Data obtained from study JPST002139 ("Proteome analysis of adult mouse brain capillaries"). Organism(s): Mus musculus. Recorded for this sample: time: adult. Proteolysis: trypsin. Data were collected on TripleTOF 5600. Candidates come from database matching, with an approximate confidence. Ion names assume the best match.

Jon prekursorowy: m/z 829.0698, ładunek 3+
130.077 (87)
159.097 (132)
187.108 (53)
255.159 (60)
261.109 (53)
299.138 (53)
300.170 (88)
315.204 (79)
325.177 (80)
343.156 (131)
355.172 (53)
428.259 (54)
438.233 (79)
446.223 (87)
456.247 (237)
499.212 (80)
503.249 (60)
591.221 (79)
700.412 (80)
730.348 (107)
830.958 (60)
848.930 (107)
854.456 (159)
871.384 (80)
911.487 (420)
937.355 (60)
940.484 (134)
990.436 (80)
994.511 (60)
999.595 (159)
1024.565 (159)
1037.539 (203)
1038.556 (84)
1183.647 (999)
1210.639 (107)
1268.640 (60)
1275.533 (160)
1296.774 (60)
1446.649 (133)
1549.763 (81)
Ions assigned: 315.204 = y3, 456.247 = y10++, 591.221 = b6, 700.412 = y7, 848.930 = y16++, 854.456 = y9, 911.487 = y10, 1024.565 = y11, 1210.639 = y12, 1275.533 = b12
Shortlist:
1. C[Carbamidomethyl]SATGNPTPM[Oxidation]LEWIGGPSGQLPAK, very likely
Calculated mass: 2484.1777 Da
Precursor mass error: +4.0 ppm
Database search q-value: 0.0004
Source protein: Basement membrane-specific heparan sulfate proteoglycan core protein (Hspg2, Q05793)
Taxon: Mus musculus
Precursor neutral mass: 2484.188 Da